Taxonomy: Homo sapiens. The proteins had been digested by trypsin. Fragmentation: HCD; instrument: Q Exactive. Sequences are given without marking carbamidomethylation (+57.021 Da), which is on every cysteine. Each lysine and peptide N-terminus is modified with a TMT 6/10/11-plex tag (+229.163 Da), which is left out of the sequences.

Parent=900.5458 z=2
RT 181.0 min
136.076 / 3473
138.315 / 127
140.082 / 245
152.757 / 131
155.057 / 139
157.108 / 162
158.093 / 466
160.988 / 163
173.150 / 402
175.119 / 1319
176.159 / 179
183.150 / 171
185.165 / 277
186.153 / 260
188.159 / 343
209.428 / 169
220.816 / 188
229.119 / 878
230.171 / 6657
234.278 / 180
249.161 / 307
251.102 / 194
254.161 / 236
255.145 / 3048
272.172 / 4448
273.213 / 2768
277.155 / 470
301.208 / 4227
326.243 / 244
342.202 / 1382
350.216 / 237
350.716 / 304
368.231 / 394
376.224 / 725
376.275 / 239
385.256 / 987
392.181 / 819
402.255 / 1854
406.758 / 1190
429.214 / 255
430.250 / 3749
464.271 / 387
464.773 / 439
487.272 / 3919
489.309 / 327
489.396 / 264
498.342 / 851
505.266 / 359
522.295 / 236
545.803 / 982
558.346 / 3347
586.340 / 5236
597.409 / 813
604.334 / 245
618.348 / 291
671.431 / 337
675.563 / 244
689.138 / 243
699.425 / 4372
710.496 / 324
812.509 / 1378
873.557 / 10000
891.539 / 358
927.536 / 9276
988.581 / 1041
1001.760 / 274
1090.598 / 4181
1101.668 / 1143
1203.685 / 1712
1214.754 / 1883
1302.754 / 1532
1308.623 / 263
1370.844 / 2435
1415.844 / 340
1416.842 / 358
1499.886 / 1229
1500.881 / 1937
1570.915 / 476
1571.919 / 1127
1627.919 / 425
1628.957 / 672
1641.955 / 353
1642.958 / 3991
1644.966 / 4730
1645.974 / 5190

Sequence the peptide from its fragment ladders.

Given a precursor m/z of 900.5458 and a charge of 2+, the neutral mass equals 1799.077 Da.

y series, read from the C-terminus, beginning at water plus a proton (19.018):
y1 175.119: +156.101 = R
y2 272.172: +97.053 = P
y3 385.256: +113.084 = L/I
y4 498.342: +113.086 = L/I
y5 597.409: +99.067 = V
y6 710.496: +113.087 = L/I
y7 873.557: +163.061 = Y
y8 988.581: +115.024 = D
y9 1101.668: +113.087 = L/I
y10 1214.754: +113.086 = L/I
y? 1370.844: +156.090 = perhaps R, or G + V (order unknown)
y? 1499.886: +129.042 = E
Subtract the last y ion from the whole peptide (MH+): 300.20 = A with the terminal +229.16

b series, read from the N-terminus, beginning at a proton (1.007):
b1 301.208: +300.201 = A with the terminal +229.16
b2 430.250: +129.042 = E
b3 487.272: +57.022 = G
b4 586.340: +99.068 = V
b5 699.425: +113.085 = L/I
b6 812.509: +113.084 = L/I
b7 927.536: +115.027 = D
b8 1090.598: +163.062 = Y
b9 1203.685: +113.087 = L/I
b10 1302.754: +99.069 = V
b11 1415.844: +113.090 = L/I
Remaining mass between the last b ion and MH+ - H2O: 366.23 = a gap, not read here

For the matched peptide, AEGVLLDYLVLLPR, the calculated mass is 1799.076 Da. Note that the steps do not separate L from I.

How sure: confident
Fragment matches:
imm Y: 136.076
y1-H2O: 157.108
y1-NH3: 158.093
y1: 175.119
int. LD: 229.119
cleaved tag: 230.171
int. YL-CO: 249.161
y2-H2O: 254.161
y2-NH3: 255.145
y2: 272.172
a1: 273.213
int. YL: 277.155
b1: 301.208
int. VLL: 326.243
int. LLD: 342.202
y3-NH3: 368.231
int. YLV: 376.224
y3: 385.256
int. LDY: 392.181
a2: 402.255
b2: 430.250
b3: 487.272
int. YLVL: 489.309
y4: 498.342
int. LLDY: 505.266
a4: 558.346
b4: 586.340
y5: 597.409
a5: 671.431
b5: 699.425
y6: 710.496
b6: 812.509
y7: 873.557
precursor-H2O++: 891.539
b7: 927.536
y8: 988.581
b8: 1090.598
y9: 1101.668
b9: 1203.685
y10: 1214.754
b10: 1302.754
y12: 1370.844
b11: 1415.844
b11 iso1: 1416.842
y13: 1499.886
y13 iso1: 1500.881